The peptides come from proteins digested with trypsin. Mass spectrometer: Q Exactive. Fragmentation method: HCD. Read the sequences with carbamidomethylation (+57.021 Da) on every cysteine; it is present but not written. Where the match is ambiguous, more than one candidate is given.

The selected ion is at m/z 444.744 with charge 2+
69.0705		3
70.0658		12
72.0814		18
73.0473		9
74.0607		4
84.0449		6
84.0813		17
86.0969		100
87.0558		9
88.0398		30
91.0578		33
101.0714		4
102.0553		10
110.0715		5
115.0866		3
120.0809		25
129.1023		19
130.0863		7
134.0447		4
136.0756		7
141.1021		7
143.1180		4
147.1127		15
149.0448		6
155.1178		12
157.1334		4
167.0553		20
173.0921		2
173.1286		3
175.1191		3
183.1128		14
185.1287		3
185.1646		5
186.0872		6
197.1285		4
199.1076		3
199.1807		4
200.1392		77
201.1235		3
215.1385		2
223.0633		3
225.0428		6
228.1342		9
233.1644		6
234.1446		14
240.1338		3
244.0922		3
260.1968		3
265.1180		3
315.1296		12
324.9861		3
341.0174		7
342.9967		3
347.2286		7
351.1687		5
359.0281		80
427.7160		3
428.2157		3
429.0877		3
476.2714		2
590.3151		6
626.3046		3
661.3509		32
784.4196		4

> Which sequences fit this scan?
NIANELSK (very strong, 99%)

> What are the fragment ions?
imm. E-H2O = 84.0449, imm. K-NH3 = 84.0813, imm. L/I = 86.0969, a1 = 87.0558, imm. E = 102.0553, y1-H2O = 129.1023, y1-NH3 = 130.0863, y1 = 147.1127, a2 = 200.1392, b2 = 228.1342, y2 = 234.1446, int. ANE = 315.1296, y3 = 347.2286, int. IANE = 428.2157, y4 = 476.2714, y5 = 590.3151, y6 = 661.3509

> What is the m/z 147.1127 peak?
The ion y1 accounts for m/z 147.1127: the last residue (K), charge 1+.

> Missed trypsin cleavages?
None.